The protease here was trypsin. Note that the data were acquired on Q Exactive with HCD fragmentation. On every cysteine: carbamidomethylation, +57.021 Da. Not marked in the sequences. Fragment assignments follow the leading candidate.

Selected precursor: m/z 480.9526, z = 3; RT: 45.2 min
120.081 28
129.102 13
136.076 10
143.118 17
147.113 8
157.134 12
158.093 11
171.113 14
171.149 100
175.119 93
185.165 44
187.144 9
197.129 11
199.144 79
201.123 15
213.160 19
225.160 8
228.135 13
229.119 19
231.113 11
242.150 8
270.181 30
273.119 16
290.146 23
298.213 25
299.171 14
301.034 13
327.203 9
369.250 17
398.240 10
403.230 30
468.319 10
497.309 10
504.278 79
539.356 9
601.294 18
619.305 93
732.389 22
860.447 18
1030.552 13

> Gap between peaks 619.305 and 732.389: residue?
Taking the difference yields 113.084, in agreement with leucine or isoleucine (L/I), residue mass 113.084.

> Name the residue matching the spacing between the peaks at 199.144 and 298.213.
Between the peaks lies a gap of 99.069, matching valine (V), for which the residue mass is 99.068.

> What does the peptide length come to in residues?
Length: 14 residues.

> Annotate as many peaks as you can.
y1 +R	175.119
y2 +D	290.146
y3 +L	403.230
y4 +T	504.278
y5 +D	619.305
y6 +L	732.389
y8 +GA	860.447
y10 +GL	1030.552
b2 +VV	199.144
b3 +V	298.213
b5 +IG	468.319
y1-NH3	158.093
y2-NH3	273.119
y5-H2O	601.294
a2	171.149
internal IG-CO	143.118
internal IG	171.113
internal VI-CO	185.165
internal LD-CO	201.123
internal VI	213.160
internal GLG	228.135
internal LD	229.119
internal LGA	242.150
internal VIG	270.181
internal GLGA	299.171
internal VVIG	369.250

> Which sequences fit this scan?
VVVIGLGALDTLDR
Posterior probability: 0.99

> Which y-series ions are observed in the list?
y1, y2, y3, y4, y5, y6, y8 and y10.

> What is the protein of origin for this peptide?
Siderophore ABC transporter substrate-binding protein (DYL72_17805, A0A289GGL8), residues 45 to 58 (not unique: other genes encoding it, 3).